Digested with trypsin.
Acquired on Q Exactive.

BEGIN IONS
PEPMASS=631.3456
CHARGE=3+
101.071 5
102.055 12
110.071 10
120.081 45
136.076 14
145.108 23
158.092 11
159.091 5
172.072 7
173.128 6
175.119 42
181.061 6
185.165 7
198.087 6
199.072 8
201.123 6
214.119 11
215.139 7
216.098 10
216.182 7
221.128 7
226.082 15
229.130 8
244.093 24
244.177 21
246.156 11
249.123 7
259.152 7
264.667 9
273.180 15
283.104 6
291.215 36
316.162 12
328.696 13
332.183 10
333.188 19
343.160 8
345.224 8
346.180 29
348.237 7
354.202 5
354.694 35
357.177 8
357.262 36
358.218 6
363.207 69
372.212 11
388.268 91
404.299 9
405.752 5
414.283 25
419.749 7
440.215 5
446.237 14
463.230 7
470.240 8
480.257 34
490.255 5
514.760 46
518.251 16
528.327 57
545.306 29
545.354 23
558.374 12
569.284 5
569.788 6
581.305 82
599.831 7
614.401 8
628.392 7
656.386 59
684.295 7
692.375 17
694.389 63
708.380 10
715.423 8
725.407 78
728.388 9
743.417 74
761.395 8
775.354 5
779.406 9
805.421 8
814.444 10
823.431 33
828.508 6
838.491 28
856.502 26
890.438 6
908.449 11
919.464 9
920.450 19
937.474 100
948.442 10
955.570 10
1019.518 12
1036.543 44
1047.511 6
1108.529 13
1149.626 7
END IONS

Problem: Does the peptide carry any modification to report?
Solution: Yes, record an iTRAQ 4-plex tag on the N-terminus.

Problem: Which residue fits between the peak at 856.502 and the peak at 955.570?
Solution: That is a gap of 99.068, so it matches valine (V) (residue mass 99.068).

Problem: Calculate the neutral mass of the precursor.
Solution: Evaluating 3 × (m/z − 1.00728) gives 1891.015 Da.

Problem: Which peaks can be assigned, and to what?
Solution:
175.119  y1
246.156  y2
333.188  y3
480.257  y4
581.305  y5
694.389  y6
823.431  y7
937.474  y8
1036.543  y9
1149.626  y10
244.177  b1
357.262  b2
414.283  b3
528.327  b4
656.386  b5
743.417  b6
856.502  b7
955.570  b8
158.092  y1-NH3
229.130  y2-NH3
316.162  y3-NH3
463.230  y4-NH3
805.421  y7-H2O
919.464  y8-H2O
920.450  y8-NH3
1019.518  y9-NH3
725.407  b6-H2O
838.491  b7-H2O
216.182  a1
628.392  a5
715.423  a6
828.508  a7
172.072  int GN
173.128  int SL-CO
198.087  int QS-H2O
201.123  int SL
214.119  int VN
215.139  int LT
216.098  int QS
221.128  int TF-CO
226.082  int NE-H2O
244.093  int NE
249.123  int TF
343.160  int VNE
357.177  int NEL
101.071  immonium Q
102.055  immonium E
120.081  immonium F
145.108  whole tag

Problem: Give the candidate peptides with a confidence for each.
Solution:
#1 [iTRAQ4plex]-VIGNQSLVNELTFSAR [90%]

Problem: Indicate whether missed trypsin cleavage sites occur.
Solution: Missed cleavages: none.